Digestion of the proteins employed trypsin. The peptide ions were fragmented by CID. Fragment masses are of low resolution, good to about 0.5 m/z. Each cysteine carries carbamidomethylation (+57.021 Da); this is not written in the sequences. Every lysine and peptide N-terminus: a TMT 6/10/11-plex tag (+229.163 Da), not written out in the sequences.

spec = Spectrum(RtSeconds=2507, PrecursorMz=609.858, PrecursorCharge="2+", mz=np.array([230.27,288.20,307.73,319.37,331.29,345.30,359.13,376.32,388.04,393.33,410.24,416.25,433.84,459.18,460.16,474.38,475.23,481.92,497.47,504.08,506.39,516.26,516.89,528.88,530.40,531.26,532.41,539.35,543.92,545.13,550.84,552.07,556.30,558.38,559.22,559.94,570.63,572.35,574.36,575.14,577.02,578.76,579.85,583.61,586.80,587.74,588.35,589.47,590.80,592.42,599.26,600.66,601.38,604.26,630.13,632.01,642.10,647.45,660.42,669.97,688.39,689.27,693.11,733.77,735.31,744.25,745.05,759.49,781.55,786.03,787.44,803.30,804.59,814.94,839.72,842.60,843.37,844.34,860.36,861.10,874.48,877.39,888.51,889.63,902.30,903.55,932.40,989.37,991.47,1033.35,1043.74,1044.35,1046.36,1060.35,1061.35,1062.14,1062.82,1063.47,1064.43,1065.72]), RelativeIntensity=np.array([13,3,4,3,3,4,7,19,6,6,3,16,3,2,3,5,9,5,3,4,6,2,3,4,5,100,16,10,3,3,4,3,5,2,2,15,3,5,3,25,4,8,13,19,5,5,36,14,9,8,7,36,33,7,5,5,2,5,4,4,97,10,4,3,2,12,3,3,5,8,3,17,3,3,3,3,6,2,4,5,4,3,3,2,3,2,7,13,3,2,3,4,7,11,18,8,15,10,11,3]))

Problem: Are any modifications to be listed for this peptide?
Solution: The answer is no.

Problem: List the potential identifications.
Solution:
#1 GEDVNVK (0.98)

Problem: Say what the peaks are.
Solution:
376.32  y1
416.25  b2
475.23  y2
531.26  b3
532.41  b3 M+1
572.35  y3-NH3
600.66  precursor-H2O²⁺
688.39  y4
689.27  y4 M+1
744.25  b5
803.30  y5
843.37  b6
844.34  b6 M+1
932.40  y6